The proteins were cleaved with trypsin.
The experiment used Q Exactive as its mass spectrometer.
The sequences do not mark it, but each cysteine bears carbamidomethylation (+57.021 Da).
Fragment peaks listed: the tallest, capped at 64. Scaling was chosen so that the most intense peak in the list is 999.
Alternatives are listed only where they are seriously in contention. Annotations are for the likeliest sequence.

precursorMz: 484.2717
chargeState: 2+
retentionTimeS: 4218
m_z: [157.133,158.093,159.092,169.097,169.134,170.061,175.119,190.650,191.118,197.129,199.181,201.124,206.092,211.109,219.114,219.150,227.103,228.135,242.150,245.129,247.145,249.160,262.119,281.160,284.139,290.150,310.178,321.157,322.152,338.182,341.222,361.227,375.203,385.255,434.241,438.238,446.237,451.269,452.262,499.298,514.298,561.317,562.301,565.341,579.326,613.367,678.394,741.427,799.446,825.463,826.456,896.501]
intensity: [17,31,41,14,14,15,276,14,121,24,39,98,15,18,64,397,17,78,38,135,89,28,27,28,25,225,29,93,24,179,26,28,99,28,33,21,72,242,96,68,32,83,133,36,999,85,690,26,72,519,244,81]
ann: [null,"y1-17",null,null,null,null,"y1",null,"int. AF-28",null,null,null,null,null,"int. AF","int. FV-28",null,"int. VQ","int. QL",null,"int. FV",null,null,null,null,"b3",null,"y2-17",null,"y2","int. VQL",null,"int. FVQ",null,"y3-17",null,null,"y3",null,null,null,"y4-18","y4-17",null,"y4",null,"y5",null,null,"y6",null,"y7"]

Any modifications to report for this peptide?
None.

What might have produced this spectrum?
AAFVQLYR (confidence 99%)

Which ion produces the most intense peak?
At m/z 579.326: y4, corresponding to the last 4 residues (QLYR), charge 1+.